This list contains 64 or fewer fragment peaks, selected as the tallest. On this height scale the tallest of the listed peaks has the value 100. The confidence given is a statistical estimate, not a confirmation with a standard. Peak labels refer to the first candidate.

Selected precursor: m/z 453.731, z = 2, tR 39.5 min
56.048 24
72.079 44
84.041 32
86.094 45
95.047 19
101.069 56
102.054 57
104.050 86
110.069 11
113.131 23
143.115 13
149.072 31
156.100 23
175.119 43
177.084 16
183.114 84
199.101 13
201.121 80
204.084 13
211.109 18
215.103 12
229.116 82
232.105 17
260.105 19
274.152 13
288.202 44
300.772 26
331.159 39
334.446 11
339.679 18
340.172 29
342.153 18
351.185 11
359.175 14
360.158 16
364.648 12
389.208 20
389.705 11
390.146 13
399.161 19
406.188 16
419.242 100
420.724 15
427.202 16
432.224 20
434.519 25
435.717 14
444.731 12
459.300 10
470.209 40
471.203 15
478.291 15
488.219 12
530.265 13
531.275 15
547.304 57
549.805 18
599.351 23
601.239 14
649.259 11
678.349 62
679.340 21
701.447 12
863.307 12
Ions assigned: 175.119 (y(1)+); 288.202 (y(2)+); 419.242 (y(3)+); 547.304 (y(4)+); 274.152 (y(4)++); 678.349 (y(5)+); 339.679 (y(5)++); 389.208 (y(6)++); 229.116 (b(2)+); 360.158 (b(3)+); 488.219 (b(4)+); 530.265 (y(4)-NH3+); 331.159 (y(5)-NH3++); 211.109 (b(2)-H2O+); 342.153 (b(3)-H2O+); 470.209 (b(4)-H2O+); 601.239 (b(5)-H2O+); 102.054 (a(1)+); 201.121 (a(2)+); 444.731 (precursor-H2O++); 260.105 (internal MQ); 359.175 (internal VMQ); 72.079 (imm(V)); 86.094 (imm(L/I)); 101.069 (imm(Q)); 104.050 (imm(M))
Peptide matches:
* EVMQMLR | near certain, 99%
Chemical formula: C37H67N11O11S2 | Explained intensity: 59% | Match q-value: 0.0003 | Order taken from the database: none

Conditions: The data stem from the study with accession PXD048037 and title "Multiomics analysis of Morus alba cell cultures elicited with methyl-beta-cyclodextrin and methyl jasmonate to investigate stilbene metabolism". The sample was obtained from Morus alba. Sample details: material: suspension culture cells; extract: total protein, phenol extraction, tryptic digest; treatment: control (unelicited); time: 72 h. Enzyme: trypsin. Which instrument and fragmentation? 6550 iFunnel Q-TOF LC/MS and CID.